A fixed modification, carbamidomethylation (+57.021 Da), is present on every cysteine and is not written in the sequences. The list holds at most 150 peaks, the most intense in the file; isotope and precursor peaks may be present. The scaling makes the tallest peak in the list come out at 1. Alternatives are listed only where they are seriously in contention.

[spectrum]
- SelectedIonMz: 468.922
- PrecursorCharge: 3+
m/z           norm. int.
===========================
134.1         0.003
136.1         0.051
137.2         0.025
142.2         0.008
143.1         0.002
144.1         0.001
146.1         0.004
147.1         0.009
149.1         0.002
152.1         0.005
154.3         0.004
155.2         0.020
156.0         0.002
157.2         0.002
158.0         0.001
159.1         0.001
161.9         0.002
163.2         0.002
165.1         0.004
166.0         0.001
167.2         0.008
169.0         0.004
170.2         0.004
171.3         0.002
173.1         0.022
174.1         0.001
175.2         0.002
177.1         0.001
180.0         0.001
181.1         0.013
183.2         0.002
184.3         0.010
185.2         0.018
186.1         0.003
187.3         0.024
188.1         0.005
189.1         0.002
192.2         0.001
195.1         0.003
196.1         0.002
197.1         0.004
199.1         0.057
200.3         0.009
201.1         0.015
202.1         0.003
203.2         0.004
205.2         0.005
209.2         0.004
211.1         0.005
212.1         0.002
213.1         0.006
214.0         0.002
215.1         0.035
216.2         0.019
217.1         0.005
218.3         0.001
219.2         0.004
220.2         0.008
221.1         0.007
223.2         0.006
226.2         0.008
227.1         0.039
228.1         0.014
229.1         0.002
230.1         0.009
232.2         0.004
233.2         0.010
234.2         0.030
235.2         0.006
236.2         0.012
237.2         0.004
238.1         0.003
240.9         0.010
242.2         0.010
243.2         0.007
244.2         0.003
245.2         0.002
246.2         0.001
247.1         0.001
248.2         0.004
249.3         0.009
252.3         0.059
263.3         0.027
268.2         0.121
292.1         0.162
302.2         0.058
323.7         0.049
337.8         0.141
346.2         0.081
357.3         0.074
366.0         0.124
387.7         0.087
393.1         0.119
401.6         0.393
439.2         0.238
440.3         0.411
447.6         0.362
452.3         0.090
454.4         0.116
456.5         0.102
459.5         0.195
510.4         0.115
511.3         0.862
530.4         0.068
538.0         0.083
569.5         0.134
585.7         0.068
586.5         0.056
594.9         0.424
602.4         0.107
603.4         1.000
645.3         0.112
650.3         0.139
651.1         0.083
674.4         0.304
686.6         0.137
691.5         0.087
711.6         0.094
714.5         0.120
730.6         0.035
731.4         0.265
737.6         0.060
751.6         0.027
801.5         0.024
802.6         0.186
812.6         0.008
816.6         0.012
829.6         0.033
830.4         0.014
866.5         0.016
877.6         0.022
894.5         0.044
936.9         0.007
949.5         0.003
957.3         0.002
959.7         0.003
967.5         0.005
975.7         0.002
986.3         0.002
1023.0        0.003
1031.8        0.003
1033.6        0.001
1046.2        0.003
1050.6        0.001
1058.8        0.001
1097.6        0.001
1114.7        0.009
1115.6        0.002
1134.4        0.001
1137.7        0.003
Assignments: y1 (155.2) | y2 (268.2) | y4 (440.3) | y5 (603.4) | y5^2 (302.2) | y6 (731.4) | y6^2 (366.0) | y7 (894.5) | y7^2 (447.6) | b5 (511.3) | b6 (674.4) | b6^2 (337.8) | b7 (802.6) | b7^2 (401.6) | b10^2 (569.5) | y6-18^2 (357.3) | y7-17^2 or y7-18^2 (439.2) | imm(Y) (136.1)
Match: K[Label:13C(6)15N(2)]FGAVYQYGDIK[Label:13C(6)15N(2)] [0.99]
Explained intensity: 57%
Bond coverage: 6 of 11
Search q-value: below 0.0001
Precursor neutral mass: 1403.744 Da
Residues whose order the peaks leave open: K1-V5, G9-D10

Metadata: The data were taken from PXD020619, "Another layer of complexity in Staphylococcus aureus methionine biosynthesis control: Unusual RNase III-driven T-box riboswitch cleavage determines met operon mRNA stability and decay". The sample material stems from Staphylococcus aureus subsp. aureus str. Newman. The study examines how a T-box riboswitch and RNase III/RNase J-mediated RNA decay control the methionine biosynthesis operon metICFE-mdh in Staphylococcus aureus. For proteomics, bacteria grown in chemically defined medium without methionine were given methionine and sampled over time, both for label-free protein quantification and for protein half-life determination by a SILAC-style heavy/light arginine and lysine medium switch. Sample details: strain: Newman; material: cells; medium: chemically defined medium without methionine; treatment: methionine addition after methionine deprivation; dose: 10 mM methionine. The digest was prepared with trypsin. Expect fragment mass errors of up to 0.5 m/z.